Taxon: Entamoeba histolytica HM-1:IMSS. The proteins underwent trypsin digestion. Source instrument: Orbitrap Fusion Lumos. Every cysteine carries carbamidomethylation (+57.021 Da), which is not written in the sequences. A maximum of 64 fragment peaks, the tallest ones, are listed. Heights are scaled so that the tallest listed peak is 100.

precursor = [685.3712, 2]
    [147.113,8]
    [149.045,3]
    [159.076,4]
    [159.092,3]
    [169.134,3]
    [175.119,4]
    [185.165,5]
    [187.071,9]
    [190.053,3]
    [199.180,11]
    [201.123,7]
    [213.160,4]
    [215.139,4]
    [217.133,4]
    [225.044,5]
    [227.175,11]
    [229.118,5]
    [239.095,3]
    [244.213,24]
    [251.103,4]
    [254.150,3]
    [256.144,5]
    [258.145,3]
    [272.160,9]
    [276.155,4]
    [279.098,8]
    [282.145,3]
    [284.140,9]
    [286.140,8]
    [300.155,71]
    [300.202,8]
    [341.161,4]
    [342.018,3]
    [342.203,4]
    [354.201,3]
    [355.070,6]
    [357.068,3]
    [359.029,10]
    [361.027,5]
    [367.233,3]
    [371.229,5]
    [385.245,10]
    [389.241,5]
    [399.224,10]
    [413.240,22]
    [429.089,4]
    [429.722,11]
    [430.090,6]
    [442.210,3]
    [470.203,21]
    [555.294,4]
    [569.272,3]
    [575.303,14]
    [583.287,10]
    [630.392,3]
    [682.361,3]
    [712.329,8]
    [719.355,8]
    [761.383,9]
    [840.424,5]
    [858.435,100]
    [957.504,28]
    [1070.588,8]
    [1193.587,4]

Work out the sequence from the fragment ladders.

The neutral mass of the precursor (m/z 685.3712, 2+) is 1368.728 Da.

y ions read from the C-terminal end; the starting point is water plus a proton (19.018):
y1 147.113: +128.095 = K
y2 276.155: +129.042 = E
y3 389.241: +113.086 = L/I
y? 575.303: +186.062 = perhaps W, or A + D, or E + G (order unknown)
y? 761.383: +186.080 = W
y? 858.435: +97.052 = P
y? 957.504: +99.069 = V
y? 1070.588: +113.084 = L/I
Gap from the last y ion to MH+: 299.15 = perhaps L/I + W (order unknown)

b series, read from the N-terminus, starting from a proton (1.007):
b? 187.071: +186.064 = perhaps W, or A + D, or E + G (order unknown)
b? 300.155: +113.084 = L/I
b? 413.240: +113.085 = L/I

Together the steps give [gap 186.064]LLVPW[gap 186.062]LEK, with each open stretch written as its mass. Leu and Ile weigh the same, so both are written L.

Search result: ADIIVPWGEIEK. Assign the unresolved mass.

Gap 186.064 -> AD (186.064)
Gap 186.062 -> GE (186.064)
The peptide's calculated mass is 1368.729 Da.

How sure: confident
Identified fragments: 147.113 (y1) | 159.076 (a2) | 159.092 (imm(W)) | 185.165 (int IV-CO) | 187.071 (b2) | 199.180 (int II-CO) | 201.123 (int DI-CO) | 213.160 (int IV) | 227.175 (int II) | 229.118 (int DI) | 256.144 (int PW-CO) | 258.145 (y2-H2O) | 272.160 (a3) | 276.155 (y2) | 282.145 (b3-H2O) | 284.140 (int PW) | 300.155 (b3) | 341.161 (int PWG) | 342.203 (int DII) | 371.229 (y3-H2O) | 385.245 (a4) | 389.241 (y3) | 413.240 (b4) | 429.722 (y7^2) | 470.203 (int PWGE) | 575.303 (y5) | 583.287 (int PWGEI) | 712.329 (int PWGEIE) | 761.383 (y6) | 840.424 (y7-H2O) | 858.435 (y7) | 957.504 (y8) | 1070.588 (y9)